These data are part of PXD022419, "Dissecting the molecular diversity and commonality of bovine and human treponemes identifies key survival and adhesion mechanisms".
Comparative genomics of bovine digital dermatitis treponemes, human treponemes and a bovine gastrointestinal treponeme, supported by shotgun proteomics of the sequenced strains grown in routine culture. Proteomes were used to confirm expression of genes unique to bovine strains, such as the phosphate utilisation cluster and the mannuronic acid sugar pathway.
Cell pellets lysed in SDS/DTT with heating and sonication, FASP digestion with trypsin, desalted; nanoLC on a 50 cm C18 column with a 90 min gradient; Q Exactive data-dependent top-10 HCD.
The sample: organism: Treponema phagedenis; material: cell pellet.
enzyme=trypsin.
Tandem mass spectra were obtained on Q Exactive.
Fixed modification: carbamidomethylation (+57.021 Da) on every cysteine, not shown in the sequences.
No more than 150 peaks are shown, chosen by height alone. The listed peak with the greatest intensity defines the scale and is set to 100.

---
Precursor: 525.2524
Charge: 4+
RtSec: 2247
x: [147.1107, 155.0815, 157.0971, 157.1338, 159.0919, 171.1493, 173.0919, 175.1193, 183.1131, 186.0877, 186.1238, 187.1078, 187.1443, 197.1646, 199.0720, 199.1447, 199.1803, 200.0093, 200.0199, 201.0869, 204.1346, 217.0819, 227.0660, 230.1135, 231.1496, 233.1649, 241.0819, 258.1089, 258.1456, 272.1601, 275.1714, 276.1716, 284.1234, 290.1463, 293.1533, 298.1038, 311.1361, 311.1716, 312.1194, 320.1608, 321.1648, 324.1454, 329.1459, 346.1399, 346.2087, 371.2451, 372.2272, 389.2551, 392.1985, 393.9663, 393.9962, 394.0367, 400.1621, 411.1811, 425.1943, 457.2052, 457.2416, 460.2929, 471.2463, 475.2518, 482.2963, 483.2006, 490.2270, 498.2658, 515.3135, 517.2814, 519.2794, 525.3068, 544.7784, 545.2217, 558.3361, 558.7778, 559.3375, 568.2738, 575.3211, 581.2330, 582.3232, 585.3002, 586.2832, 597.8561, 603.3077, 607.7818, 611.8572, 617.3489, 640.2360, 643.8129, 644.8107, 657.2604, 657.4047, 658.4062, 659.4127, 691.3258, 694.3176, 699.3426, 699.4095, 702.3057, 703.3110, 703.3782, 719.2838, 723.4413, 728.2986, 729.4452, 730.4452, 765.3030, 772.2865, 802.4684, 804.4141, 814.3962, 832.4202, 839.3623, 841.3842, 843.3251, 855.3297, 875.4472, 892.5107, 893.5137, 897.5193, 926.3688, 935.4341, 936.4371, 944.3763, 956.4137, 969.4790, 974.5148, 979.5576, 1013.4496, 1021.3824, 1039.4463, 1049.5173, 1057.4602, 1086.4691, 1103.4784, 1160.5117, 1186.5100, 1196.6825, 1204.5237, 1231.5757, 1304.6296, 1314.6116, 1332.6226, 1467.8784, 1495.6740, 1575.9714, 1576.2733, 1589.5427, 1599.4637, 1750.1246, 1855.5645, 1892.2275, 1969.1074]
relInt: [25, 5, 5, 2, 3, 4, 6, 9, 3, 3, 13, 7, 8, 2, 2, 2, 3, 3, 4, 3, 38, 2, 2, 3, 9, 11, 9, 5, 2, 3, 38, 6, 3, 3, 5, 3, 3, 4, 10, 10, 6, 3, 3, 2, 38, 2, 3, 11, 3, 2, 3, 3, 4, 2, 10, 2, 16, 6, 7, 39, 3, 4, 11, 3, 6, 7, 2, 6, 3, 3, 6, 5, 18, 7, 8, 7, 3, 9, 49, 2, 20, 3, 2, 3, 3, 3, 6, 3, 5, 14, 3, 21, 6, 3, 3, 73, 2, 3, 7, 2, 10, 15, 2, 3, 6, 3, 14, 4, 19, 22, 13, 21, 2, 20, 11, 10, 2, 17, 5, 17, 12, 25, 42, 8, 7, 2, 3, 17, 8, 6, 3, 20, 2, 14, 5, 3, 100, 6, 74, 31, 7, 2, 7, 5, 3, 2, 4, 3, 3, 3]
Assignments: 147.1107 is y1 | 204.1346 is y2 | 275.1714 is y3 | 346.2087 is y4 | 475.2518 is y5 | 603.3077 is y6 | 389.2551 is b3 | 460.2929 is b4 | 575.3211 is b5 | 703.3782 is b6 | 832.4202 is b7 | 969.4790 is b8 | 558.7778 is b9^2 | 1231.5757 is b10 | 1332.6226 is b11 | 1495.6740 is b12 | 187.1078 is y2-NH3 | 258.1456 is y3-NH3 | 457.2416 is y5-H2O | 585.3002 is y6-H2O | 586.2832 is y6-NH3 | 293.1533 is y6-H2O^2 | 371.2451 is b3-H2O | 372.2272 is b3-NH3 | 186.1238 is b3-H2O^2 | 607.7818 is b10-NH3^2 | 1314.6116 is b11-H2O | 1304.6296 is a11 | 173.0919 is EA-CO internal | 199.0720 is DT-H2O internal | 201.0869 is EA internal | 217.0819 is DT internal | 230.1135 is QE-CO internal | 258.1089 is QE internal | 311.1361 is QEA-H2O internal | 329.1459 is QEA internal | 400.1621 is HFD internal
Suggested sequence: KFIADQEHFDTYQEAAGK - confident
Modifications: none; Error: +0.1 ppm; Explained intensity: 45%; Bonds covered: 15 of 17; Precursor neutral mass: 2096.980 Da; Order taken from the database: K1-I3